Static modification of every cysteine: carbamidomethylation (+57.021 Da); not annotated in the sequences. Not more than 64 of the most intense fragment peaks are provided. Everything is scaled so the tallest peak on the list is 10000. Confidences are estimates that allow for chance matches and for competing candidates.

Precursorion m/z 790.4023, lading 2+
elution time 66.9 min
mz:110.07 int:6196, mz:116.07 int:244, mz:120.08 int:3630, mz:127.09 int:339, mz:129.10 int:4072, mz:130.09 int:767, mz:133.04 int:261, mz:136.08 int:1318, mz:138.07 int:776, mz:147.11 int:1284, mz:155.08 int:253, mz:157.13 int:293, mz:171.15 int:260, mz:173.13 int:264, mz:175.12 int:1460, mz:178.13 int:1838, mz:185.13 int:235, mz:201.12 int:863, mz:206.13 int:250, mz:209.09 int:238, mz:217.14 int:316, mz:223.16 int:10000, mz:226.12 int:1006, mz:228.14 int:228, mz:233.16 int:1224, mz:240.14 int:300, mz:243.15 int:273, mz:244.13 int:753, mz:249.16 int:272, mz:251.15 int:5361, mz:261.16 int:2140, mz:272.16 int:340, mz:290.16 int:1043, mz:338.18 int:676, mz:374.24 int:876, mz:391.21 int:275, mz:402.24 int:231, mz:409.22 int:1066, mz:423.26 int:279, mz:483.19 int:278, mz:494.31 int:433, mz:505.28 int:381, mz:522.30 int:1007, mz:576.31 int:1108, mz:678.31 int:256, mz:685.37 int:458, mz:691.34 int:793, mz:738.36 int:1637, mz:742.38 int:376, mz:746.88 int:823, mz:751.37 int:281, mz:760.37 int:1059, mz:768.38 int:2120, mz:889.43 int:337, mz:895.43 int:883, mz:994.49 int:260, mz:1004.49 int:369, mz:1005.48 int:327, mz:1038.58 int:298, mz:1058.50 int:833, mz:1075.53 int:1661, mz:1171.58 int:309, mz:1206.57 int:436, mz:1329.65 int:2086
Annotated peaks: 110.07 Imm-H | 120.08 Imm-F | 129.10 y1-H2O | 130.09 y1-NH3 | 136.08 Imm-Y | 147.11 y1 | 157.13 internal-AL-CO | 173.13 internal-IS-CO | 185.13 internal-AL | 201.12 internal-IS | 223.16 a2 | 228.14 internal-IN | 243.15 y2-H2O | 244.13 y2-NH3 | 251.15 b2 | 261.16 y2 | 272.16 internal-ISA | 338.18 b3 | 374.24 y3 | 391.21 b4-H2O | 409.22 b4 | 483.19 internal-YGFD | 494.31 a5 | 505.28 y4 | 522.30 b5 | 576.31 y5 | 685.37 b6 | 691.34 y6 | 742.38 b7 | 895.43 y8 | 1004.49 b9 | 1058.50 y9 | 1075.53 b10 | 1171.58 y10 | 1206.57 b11 | 1329.65 y12
Hits: {"HISALYGFDAMINK": 0.99}
Elemental formula: C72H110N18O20S
Theoretical neutral mass: 1578.7864 Da
Intensity explained: 74%
Bond coverage: 12 of 13

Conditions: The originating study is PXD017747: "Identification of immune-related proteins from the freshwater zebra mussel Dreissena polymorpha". The sample originates from Dreissena polymorpha. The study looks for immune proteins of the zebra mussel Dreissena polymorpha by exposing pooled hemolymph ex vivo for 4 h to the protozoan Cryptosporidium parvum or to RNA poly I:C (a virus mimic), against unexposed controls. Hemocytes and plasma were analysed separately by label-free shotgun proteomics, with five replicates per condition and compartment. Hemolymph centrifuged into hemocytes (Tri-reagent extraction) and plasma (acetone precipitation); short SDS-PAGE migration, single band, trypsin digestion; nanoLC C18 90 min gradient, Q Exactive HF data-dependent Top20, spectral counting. The protease here was trypsin. Tandem mass spectra were obtained on Q Exactive HF.